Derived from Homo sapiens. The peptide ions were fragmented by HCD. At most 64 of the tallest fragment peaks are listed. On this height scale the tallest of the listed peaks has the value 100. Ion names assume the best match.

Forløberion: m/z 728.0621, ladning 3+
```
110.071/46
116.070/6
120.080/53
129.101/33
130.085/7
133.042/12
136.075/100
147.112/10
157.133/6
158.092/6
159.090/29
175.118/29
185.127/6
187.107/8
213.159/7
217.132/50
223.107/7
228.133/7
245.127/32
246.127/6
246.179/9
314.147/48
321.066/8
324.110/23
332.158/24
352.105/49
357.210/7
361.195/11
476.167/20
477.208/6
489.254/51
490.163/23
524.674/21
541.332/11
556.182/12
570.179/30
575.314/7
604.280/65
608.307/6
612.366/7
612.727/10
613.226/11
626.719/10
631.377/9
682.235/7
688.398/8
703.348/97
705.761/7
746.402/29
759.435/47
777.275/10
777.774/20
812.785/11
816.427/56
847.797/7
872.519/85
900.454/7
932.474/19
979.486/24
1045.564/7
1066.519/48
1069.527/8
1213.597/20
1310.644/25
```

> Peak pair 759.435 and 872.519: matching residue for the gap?
gap=113.084; residue=leucine or isoleucine (L/I); residue mass=113.084

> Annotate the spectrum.
- imm(F), 120.080
- imm(Y), 136.075
- a2, 157.133
- y1-NH3, 158.092
- imm(W), 159.090
- y1, 175.118
- b2, 185.127
- LV internal, 213.159
- PF-CO internal, 217.132
- PF internal, 245.127
- PFS-H2O internal, 314.147
- PFS internal, 332.158
- LDK internal, 357.210
- y2, 361.195
- y3, 489.254
- b5, 541.332
- y4, 604.280
- PFSYL internal, 608.307
- b6, 612.366
- y5, 703.348
- b7, 759.435
- y6, 816.427
- b8, 872.519
- y7, 979.486
- y8, 1066.519
- y9, 1213.597
- y10, 1310.644

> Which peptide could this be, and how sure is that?
ALDKIAFIPFSYLVDQWR
Assignment confidence: 99%

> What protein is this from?
Angiotensin-converting enzyme (ACE, P12821), residues 1056 to 1073.

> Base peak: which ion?
The ion observed at m/z 136.075 is imm(Y). It represents the immonium ion of tyrosine.

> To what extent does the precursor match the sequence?
m/z (calc) = 728.0614; error = +1.0 ppm.